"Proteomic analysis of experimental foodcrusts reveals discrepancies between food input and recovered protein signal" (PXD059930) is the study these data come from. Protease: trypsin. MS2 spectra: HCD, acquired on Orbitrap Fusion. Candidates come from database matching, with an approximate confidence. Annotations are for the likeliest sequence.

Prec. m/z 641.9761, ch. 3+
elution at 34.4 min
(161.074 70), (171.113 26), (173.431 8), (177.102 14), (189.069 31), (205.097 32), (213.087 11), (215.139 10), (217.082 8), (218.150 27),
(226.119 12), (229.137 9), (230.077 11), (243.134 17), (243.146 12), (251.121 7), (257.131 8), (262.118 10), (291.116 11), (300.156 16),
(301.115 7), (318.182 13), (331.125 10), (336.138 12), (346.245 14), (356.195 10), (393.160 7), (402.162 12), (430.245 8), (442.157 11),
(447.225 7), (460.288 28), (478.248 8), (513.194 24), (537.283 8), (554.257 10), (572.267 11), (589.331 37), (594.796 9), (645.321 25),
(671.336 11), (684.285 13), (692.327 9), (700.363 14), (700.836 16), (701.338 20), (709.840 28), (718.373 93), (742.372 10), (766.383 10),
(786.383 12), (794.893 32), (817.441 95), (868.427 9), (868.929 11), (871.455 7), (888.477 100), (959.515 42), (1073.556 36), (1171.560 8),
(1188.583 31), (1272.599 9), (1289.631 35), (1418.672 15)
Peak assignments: {"218.150": "y(2)", "346.245": "y(3)", "460.288": "y(4)", "589.331": "y(5)", "718.373": "y(6)", "817.441": "y(7)", "888.477": "y(8)", "959.515": "y(9)", "1073.556": "y(10)", "537.283": "y(10)++", "1188.583": "y(11)", "594.796": "y(11)++", "1289.631": "y(12)", "645.321": "y(12)++", "1418.672": "y(13)", "709.840": "y(13)++", "766.383": "y(14)++", "794.893": "y(15)++", "868.427": "y(16)++", "189.069": "b(2)", "336.138": "b(3)", "393.160": "b(4)", "700.363": "y(6)-H2O", "871.455": "y(8)-NH3", "1171.560": "y(11)-NH3", "1272.599": "y(12)-NH3", "700.836": "y(13)-H2O++", "786.383": "y(15)-NH3++", "161.074": "a(2)", "171.113": "internal GL", "177.102": "internal FG-CO", "205.097": "internal FG", "215.139": "internal LE-CO", "217.082": "internal TD", "230.077": "internal DN", "243.134": "internal LE", "243.146": "internal NK", "300.156": "internal GLE", "301.115": "internal DNA", "318.182": "internal FGL", "331.125": "internal TDN", "356.195": "internal NAAV", "402.162": "internal TDNA", "447.225": "internal FGLE", "701.338": "y(13)-H2O++ iso1", "868.929": "y(16)++ iso1"}
Ranked matches:
- GMFGLETDNAAVEENKAK (99%)
PTMs: none
Molecular formula: C81H130N22O30S
Error: +1.1 ppm
Share of listed intensity explained: 85%
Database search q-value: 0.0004
Species: Beta vulgaris
Neutral mass: 1922.906 Da